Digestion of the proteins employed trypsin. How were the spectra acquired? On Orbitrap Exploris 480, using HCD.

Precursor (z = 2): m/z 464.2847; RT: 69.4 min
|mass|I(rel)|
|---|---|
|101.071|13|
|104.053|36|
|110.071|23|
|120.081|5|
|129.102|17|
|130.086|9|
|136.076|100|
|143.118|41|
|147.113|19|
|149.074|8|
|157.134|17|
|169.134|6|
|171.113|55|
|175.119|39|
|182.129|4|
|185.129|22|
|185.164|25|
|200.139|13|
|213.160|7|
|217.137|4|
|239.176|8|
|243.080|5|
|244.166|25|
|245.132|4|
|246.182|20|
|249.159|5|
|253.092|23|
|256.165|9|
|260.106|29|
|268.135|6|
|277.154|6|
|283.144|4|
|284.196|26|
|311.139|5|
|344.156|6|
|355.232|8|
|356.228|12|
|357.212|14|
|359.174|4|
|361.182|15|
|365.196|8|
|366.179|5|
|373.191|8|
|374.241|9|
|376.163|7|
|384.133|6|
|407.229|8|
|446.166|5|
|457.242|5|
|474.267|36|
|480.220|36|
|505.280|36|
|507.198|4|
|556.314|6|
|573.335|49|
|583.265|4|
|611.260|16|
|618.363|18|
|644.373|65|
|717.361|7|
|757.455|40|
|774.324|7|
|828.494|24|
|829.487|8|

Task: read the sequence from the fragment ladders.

Precursor m/z 464.2847, charge 2+, neutral mass 926.555 Da.

The y-ion series, read from the C-terminus, with a start of 19.018 (water plus a proton):
y1 175.119: +156.101 = R
y 361.182: +186.063 = a gap consistent with W, or A + D, or E + G
y 474.267: +113.085 = L/I
y 573.335: +99.068 = V
y 644.373: +71.038 = A
y 757.455: +113.082 = L/I
y 828.494: +71.039 = A
MH+ minus the last y ion: 99.07 = V

From a start of one proton (1.007), the b ions read from the N-terminal end:
b2 171.113: +170.106 = a gap consistent with A + V, or G + L/I
b3 284.196: +113.083 = L/I
b4 355.232: +71.036 = A

Result: VALAVL<gap 186.063>R, incomplete where a mass is shown. Each L may be isoleucine.

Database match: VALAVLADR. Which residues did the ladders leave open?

The gap of 186.063 is AD, calculated 186.064.
Calculated mass 926.555 Da; observed 926.555 Da.

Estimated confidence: almost certain, 99%
Assignments: 143.118 -> a2 | 171.113 -> b2 | 175.119 -> y1 | 256.165 -> internal ALA | 284.196 -> b3 | 344.156 -> y3-NH3 | 355.232 -> b4 | 361.182 -> y3 | 457.242 -> y4-NH3 | 474.267 -> y4 | 556.314 -> y5-NH3 | 573.335 -> y5 | 644.373 -> y6 | 757.455 -> y7 | 828.494 -> y8
Likely also present: NIHDMYLMQVK/3 at m/z 464.57, with 147.113 -> y1 | 246.182 -> y2 | 365.196 -> b3 | 374.241 -> y3 | 480.220 -> b4 | 505.280 -> y4 | 611.260 -> b5 | 618.363 -> y5 | 774.324 -> b6